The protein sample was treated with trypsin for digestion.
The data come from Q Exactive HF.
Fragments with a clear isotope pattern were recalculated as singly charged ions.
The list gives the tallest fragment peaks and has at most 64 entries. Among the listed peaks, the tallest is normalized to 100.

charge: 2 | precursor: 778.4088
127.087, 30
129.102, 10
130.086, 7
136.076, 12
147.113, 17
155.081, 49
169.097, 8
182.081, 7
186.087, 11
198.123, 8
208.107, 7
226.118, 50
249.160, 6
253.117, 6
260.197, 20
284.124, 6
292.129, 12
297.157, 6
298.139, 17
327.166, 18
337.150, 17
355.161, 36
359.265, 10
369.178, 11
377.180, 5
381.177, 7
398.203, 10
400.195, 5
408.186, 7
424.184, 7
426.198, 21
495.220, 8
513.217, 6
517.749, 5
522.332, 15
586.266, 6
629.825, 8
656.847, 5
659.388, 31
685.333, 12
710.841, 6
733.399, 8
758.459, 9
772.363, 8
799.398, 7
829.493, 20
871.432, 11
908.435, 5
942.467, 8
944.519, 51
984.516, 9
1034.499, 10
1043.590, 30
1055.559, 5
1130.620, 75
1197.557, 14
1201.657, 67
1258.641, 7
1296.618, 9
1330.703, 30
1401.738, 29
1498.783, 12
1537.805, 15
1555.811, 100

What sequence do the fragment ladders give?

The 2+ precursor at m/z 778.4088 corresponds to a neutral mass of 1554.803 Da.

Series: y; read from: C-terminus; start: water plus a proton (19.018):
y1 147.113: +128.095 = K
y2 260.197: +113.084 = L/I
y3 359.265: +99.068 = V
y4 522.332: +163.067 = Y
y5 659.388: +137.056 = H
y6 758.459: +99.071 = V
y7 829.493: +71.034 = A
y8 944.519: +115.026 = D
y9 1043.590: +99.071 = V
y10 1130.620: +87.030 = S
y11 1201.657: +71.037 = A
y12 1330.703: +129.046 = E
y13 1401.738: +71.035 = A
y14 1498.783: +97.045 = P
Intact peptide (MH+) less the final y ion: 57.03 = G

b series, read from the N-terminus, starting from a proton (1.007):
b2 155.081: +154.074 = maybe G + P; order not shown
b3 226.118: +71.037 = A
b4 355.161: +129.043 = E
b5 426.198: +71.037 = A
b(n) 1034.499: +608.301 = an unread stretch
b(n) 1197.557: +163.058 = Y
b(n) 1296.618: +99.061 = V
From the final b ion to the full peptide (MH+, water subtracted): 241.18 = maybe K + L/I; order not shown

Assigned peptide GPAEASVDAVHYVLK, theoretical mass 1554.804 Da. Note that the steps do not separate L from I.

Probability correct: 99%
Assigned peaks: 147.113 y1, 260.197 y2, 359.265 y3, 522.332 y4, 659.388 y5, 758.459 y6, 829.493 y7, 944.519 y8, 1043.590 y9, 1130.620 y10, 1201.657 y11, 1330.703 y12, 1401.738 y13, 1498.783 y14, 155.081 b2, 226.118 b3, 355.161 b4, 426.198 b5, 1034.499 b11, 517.749 b11 2+, 1197.557 b12, 1296.618 b13, 129.102 y1-H2O, 130.086 y1-NH3, 656.847 y12-H2O 2+, 208.107 b3-H2O, 337.150 b4-H2O, 408.186 b5-H2O, 495.220 b6-H2O, 127.087 a2, 198.123 a3, 327.166 a4, 398.203 a5, 1555.811 precursor, 169.097 internal-PA, 298.139 internal-PAE, 369.178 internal-PAEA, 400.195 internal-VHY, 136.076 imm Y